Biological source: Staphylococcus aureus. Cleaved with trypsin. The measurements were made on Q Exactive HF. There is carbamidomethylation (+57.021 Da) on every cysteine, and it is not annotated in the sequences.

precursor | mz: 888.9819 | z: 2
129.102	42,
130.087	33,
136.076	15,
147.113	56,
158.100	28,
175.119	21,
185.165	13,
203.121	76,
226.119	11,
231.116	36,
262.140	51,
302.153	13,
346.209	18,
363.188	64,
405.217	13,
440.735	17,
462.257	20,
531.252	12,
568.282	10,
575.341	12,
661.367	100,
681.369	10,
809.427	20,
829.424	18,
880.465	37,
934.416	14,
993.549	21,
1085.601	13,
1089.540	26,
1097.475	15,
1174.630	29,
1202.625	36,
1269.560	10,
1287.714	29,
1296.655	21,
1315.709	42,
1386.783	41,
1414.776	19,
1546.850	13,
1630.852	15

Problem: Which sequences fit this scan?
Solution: MVAELERPYILVTDK
Confidence: 0.98

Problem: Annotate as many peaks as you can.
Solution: 129.102 is y1-H2O | 130.087 is y1-NH3 | 136.076 is imm(Y) | 147.113 is y1 | 203.121 is a2 | 231.116 is b2 | 262.140 is y2 | 302.153 is b3 | 363.188 is y3 | 462.257 is y4 | 575.341 is y5 | 829.424 is b7 | 880.465 is prec-NH3^2+ | 1089.540 is b9 | 1174.630 is a10 | 1202.625 is b10 | 1287.714 is a11 | 1315.709 is b11 | 1386.783 is a12 | 1414.776 is b12 | 1546.850 is y13 | 1630.852 is b14
Likely co-fragmented peptide: NARPEIQALTSDVTAYTNEEDGAAK (3+), giving 346.209 is y4 | 568.282 is b5 | 681.369 is b6 | 809.427 is b7 | 934.416 is y9 | 993.549 is b9 | 1097.475 is y10 | 1269.560 is y12 | 1296.655 is b12